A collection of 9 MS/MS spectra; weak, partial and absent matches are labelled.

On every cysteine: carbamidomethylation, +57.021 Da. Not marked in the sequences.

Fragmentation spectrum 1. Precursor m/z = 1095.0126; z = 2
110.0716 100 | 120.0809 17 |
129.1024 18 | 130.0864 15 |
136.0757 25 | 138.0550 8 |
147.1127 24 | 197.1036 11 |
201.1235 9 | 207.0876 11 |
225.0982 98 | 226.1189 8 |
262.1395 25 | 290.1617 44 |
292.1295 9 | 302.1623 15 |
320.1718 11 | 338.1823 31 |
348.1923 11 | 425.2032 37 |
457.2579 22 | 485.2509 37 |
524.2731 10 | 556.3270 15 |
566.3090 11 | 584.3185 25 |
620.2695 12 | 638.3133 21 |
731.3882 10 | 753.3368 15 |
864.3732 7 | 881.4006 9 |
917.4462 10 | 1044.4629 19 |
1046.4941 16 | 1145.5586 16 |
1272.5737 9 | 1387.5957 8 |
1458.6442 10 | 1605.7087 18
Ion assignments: y1 147.1127; y2 262.1395; y3 425.2032; y4 524.2731; y5 638.3133; y6 753.3368; y7 881.4006; y8 1044.4629; y10 1272.5737; y11 1387.5957; y12 1458.6442; y13 1605.7087; b2 225.0982; b3 338.1823; b4 485.2509; b5 584.3185; b6 731.3882; b8 917.4462; b9 1046.4941; b10 1145.5586; y1-H2O 129.1024; y1-NH3 130.0864; y7-NH3 864.3732; b2-H2O 207.0876; b3-H2O 320.1718; b5-H2O 566.3090; a2 197.1036; a4 457.2579; a5 556.3270; int. SL 201.1235; int. YQ 292.1295; int. SLF 348.1923; Imm-H 110.0716; Imm-F 120.0809; Imm-Y 136.0757
Candidates:
1. HSLFVFADEVYQDNVYDK | high, 99%
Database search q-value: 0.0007
Neutral mass: 2188.011 Da
Order not fixed by the main ion series: H1-S2

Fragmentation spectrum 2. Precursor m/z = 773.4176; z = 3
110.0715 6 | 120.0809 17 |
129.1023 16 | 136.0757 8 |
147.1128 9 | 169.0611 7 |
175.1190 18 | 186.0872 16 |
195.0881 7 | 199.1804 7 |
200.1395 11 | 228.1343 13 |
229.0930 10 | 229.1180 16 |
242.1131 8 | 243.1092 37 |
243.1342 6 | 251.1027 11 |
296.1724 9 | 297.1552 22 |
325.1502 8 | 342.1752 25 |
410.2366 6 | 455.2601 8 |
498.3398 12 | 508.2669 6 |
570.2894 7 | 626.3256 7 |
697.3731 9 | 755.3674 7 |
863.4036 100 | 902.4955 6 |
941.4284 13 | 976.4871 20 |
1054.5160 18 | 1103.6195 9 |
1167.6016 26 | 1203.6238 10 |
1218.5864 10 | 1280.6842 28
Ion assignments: y1 147.1128; y5 626.3256; y8 941.4284; y9 1054.5160; y10 1167.6016; y11 1280.6842; b2 186.0872; b3 243.1092; b4 342.1752; y1-H2O 129.1023; b2-NH3 169.0611; b4-NH3 325.1502; int. LLNN 455.2601; Imm-H 110.0715
Candidates:
1. ANGVELLNNIIILDEAHNVEK | high, 98%
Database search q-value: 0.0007
Neutral mass: 2317.231 Da
Order not fixed by the main ion series: A1-N2, E5-I10, D14-A16, H17-E20

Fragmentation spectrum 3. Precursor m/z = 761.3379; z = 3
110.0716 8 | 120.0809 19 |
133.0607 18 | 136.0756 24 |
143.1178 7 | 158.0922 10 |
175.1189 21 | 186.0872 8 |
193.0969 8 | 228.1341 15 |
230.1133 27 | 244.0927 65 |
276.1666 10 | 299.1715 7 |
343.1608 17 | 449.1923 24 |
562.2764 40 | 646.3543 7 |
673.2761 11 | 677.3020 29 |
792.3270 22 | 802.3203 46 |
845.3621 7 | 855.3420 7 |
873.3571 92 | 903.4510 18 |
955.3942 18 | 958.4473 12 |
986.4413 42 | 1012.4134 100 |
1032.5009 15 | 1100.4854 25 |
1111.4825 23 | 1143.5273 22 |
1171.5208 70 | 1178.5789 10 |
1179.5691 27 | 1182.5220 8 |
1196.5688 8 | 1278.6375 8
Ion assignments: y1 175.1189; y4 449.1923; y5 562.2764; y6 677.3020; y7 792.3270; y8 955.3942; y9 1012.4134; y10 1111.4825; y11 1182.5220; b5 673.2761; b6 802.3203; b7 873.3571; b8 986.4413; b9 1100.4854; b10 1171.5208; y1-NH3 158.0922; b7-H2O 855.3420; a7 845.3621; a8 958.4473; a10 1143.5273; int. NA 186.0872; int. LN 228.1341; int. ALN 299.1715; int. DIGG 343.1608; Imm-Y 136.0756
Candidates:
1. REEEEEALNAVGYDDIGGCR | high, 99%
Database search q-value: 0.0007
Neutral mass: 2280.992 Da
Order not fixed by the main ion series: R1-E5, G17-C19

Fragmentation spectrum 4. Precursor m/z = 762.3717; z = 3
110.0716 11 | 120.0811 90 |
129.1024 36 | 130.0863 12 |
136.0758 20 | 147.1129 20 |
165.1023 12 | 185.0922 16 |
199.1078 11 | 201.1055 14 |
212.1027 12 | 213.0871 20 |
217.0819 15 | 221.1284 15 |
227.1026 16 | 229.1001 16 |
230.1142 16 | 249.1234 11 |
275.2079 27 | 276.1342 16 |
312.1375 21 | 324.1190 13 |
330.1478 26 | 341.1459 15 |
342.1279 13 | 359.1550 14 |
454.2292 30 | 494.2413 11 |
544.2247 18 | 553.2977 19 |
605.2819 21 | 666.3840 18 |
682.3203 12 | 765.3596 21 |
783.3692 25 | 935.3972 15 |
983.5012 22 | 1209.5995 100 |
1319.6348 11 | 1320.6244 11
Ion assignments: y1 147.1129; y2 275.2079; y4 553.2977; y5 666.3840; y8 983.5012; y10 1209.5995; b2 230.1142; b3 359.1550; y1-H2O 129.1024; y1-NH3 130.0863; y11-H2O 1319.6348; y11-NH3 1320.6244; b2-H2O 212.1027; b2-NH3 213.0871; b3-H2O 341.1459; b3-NH3 342.1279; b4-H2O 454.2292; b6-H2O 682.3203; b7-H2O 783.3692; int. PE-CO 199.1078; int. PM-CO 201.1055; int. TD 217.0819; int. TF-CO 221.1284; int. PE 227.1026; int. PM 229.1001; int. TF 249.1234; int. FQ 276.1342; int. PMT-H2O 312.1375; int. PMT 330.1478; int. PETTD 544.2247; Imm-F 120.0811; Imm-Y 136.0758
Candidates:
1. QTELPMTFQPETTDIYDKK | fairly high, 90%
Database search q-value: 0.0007
Neutral mass: 2284.093 Da
Order not fixed by the main ion series: Q1-T2, L4-Q9, P10-E11, T12-D14, Y16-D17

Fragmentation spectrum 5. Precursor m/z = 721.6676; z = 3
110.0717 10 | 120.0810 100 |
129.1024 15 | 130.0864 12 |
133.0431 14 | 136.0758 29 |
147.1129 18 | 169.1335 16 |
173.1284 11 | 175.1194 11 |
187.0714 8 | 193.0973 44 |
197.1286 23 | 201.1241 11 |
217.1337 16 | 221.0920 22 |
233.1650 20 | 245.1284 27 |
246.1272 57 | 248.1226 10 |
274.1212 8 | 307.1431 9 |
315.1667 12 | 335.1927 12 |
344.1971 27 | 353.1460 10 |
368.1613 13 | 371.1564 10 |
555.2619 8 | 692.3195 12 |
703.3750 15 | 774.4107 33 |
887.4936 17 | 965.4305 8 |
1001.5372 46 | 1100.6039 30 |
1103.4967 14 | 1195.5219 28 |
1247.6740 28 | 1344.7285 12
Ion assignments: y1 147.1129; y2 307.1431; y4 555.2619; y5 692.3195; y7 965.4305; y9 1195.5219; b2 221.0920; b3 368.1613; y1-H2O 129.1024; y1-NH3 130.0864; a2 193.0973; Imm-H 110.0717; Imm-F 120.0810; Imm-C(cam) 133.0431; Imm-Y 136.0758
Candidates:
1. GYFIDATTVTECLHTFCK | fairly high, 90%
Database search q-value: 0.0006
Neutral mass: 2161.981 Da
Order not fixed by the main ion series: G1-Y2, I4-V9, T10-E11, C12-L13, T15-F16

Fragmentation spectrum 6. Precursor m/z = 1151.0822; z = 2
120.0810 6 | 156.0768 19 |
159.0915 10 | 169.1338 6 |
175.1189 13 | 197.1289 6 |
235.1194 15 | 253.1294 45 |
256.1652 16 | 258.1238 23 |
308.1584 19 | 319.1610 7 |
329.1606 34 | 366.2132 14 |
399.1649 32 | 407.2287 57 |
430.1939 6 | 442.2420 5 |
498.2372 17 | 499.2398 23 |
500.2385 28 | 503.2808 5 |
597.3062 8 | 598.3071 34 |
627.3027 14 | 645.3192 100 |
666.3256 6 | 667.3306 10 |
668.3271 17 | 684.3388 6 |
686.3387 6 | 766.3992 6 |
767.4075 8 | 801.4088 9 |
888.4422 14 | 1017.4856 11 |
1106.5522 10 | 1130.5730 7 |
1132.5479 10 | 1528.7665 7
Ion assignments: y3 319.1610; y6 645.3192; y8 801.4088; y9 888.4422; y10 1017.4856; y11 1130.5730; b2 258.1238; b3 329.1606; b4 442.2420; y4-NH3 430.1939; int. AAL 256.1652; Imm-W 159.0915
Candidates:
1. WAALATSLEDILESGVPTQGDK | fairly high, 90%
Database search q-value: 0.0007
Neutral mass: 2300.150 Da
Order not fixed by the main ion series: W1-A2, A5-I11, G15-V16, P17-Q19, G20-K22

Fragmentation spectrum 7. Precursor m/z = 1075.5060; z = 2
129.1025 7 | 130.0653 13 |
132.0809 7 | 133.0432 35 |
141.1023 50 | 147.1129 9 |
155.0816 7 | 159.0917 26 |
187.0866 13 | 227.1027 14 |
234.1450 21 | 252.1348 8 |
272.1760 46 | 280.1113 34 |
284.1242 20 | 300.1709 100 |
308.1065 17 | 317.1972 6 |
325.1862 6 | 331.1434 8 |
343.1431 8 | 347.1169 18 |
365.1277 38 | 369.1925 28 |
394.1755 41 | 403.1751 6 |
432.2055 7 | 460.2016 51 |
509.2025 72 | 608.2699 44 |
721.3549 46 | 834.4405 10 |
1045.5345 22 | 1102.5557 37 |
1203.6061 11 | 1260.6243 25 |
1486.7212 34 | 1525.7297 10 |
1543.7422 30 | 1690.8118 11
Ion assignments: y1 147.1129; y2 234.1450; y3 394.1755; y4 509.2025; y5 608.2699; y6 721.3549; y7 834.4405; y9 1045.5345; y10 1102.5557; y11 1203.6061; y12 1260.6243; y14 1486.7212; y15 1543.7422; y16 1690.8118; b2 300.1709; b3 460.2016; y1-H2O 129.1025; a2 272.1760; a3 432.2055; int. GP 155.0816; int. PE 227.1027; int. CF-CO 280.1113; int. GPE 284.1242; int. CF 308.1065; int. PNI 325.1862; int. WC 347.1169; int. CFG 365.1277; Imm-C(cam) 133.0432; Imm-W 159.0917
Candidates:
1. IWCFGPEGTGPNILVDCSK | high, 99%
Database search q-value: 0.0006
Neutral mass: 2148.997 Da
Order not fixed by the main ion series: I1-W2, P6-E7, P11-N12

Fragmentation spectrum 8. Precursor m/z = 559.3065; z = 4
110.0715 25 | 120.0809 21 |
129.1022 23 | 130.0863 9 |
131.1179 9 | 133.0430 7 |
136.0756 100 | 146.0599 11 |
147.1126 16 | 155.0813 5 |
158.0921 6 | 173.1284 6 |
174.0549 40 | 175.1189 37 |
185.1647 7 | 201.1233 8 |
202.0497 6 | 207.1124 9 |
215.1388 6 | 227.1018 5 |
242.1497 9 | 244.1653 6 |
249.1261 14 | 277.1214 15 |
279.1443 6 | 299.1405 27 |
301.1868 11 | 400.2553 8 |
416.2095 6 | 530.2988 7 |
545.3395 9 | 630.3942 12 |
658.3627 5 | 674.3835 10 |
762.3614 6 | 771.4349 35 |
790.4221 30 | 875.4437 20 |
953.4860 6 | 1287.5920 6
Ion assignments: y1 175.1189; y6 530.2988; y8 658.3627; y9 771.4349; y1-NH3 158.0921; a2 207.1124; int. IGA 242.1497; Imm-H 110.0715; Imm-Y 136.0756
Candidates:
1. AYTVIDHKHDALVIGAGGAGLR | low, 60%
Neutral mass: 2233.197 Da

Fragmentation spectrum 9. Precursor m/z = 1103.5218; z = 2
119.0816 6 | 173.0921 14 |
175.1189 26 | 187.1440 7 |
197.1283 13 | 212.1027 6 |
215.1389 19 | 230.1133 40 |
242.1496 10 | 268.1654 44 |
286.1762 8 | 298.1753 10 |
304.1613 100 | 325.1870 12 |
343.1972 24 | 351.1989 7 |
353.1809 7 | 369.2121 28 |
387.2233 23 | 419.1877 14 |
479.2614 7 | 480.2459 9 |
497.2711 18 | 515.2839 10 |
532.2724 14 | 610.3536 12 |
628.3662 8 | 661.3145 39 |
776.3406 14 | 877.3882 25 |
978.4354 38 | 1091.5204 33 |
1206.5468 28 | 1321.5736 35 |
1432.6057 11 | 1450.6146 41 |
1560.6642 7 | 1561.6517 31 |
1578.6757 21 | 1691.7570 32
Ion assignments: y1 175.1189; y2 304.1613; y3 419.1877; y4 532.2724; y5 661.3145; y6 776.3406; y7 877.3882; y8 978.4354; y9 1091.5204; y10 1206.5468; y11 1321.5736; y12 1450.6146; y13 1578.6757; y14 1691.7570; b2 173.0921; b3 286.1762; b4 387.2233; b5 515.2839; b6 628.3662; y12-H2O 1432.6057; y13-H2O 1560.6642; y13-NH3 1561.6517; b3-H2O 268.1654; b4-H2O 369.2121; b5-H2O 497.2711; b6-H2O 610.3536; int. TI-CO 187.1440; int. TI-H2O 197.1283; int. TQ-H2O 212.1027; int. TI 215.1389; int. TQ 230.1133; int. QL 242.1496; int. ITQ-H2O 325.1870; int. ITQ 343.1972
Candidates:
1. ATITQLQEDDLTTDELDER | high, 99%
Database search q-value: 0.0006
Neutral mass: 2205.029 Da
Order not fixed by the main ion series: A1-T2

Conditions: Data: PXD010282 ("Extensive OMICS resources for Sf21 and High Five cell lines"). Species listed for the study: Spodoptera frugiperda and Trichoplusia ni. The protein sample was treated with trypsin for digestion. Where isotope peaks gave a fragment's charge, it was converted to its singly charged m/z.